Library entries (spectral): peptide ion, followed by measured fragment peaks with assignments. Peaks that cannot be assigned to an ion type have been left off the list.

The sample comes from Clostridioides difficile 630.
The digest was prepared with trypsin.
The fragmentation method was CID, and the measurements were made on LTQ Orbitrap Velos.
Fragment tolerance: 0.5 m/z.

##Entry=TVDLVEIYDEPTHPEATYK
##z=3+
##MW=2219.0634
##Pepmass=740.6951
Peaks
316.15 = 2 b3, 429.24 = 3 b4, 510.37 = 4 b5-H2O, 522.40 = 3 y9 2+, 528.29 = 4 b5
577.90 = 3 y10-H2O 2+, 586.95 = 3 y10 2+, 639.30 = 3 b6-H2O, 644.45 = 9 y11 2+, 725.80 = 11 y12 2+
770.52 = 3 b7, 782.59 = 13 y13 2+, 847.13 = 52 y14 2+, 896.65 = 27 y15 2+ or b16-H2O 2+, 915.35 = 2 b8-H2O
953.27 = 9 y16 2+, 1010.76 = 100 y17 2+
How sure: near certain

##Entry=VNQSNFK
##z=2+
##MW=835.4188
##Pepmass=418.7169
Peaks
147.22 = 2 y1, 197.15 = 3 b2-NH3, 214.13 = 8 b2, 294.25 = 3 y2, 342.24 = 4 b3
369.26 = 5 y6 2+, 409.38 = 100 p-H2O 2+, 495.32 = 11 y4, 606.37 = 3 y5-NH3, 623.38 = 30 y5
720.40 = 2 y6-NH3, 737.43 = 10 y6
How sure: very likely

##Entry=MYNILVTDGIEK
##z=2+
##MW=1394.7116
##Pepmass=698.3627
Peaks
409.20 = 20 b3, 522.29 = 24 b4, 561.34 = 14 y5, 635.35 = 30 b5, 662.43 = 48 y6
689.13 = 40 p-H2O 2+, 717.44 = 17 b6-NH3, 734.44 = 21 b6, 761.44 = 64 y7, 835.48 = 11 b7
874.56 = 100 y8, 875.63 = 15 y8 iso1, 987.68 = 12 y9, 1101.63 = 28 y10
How sure: near certain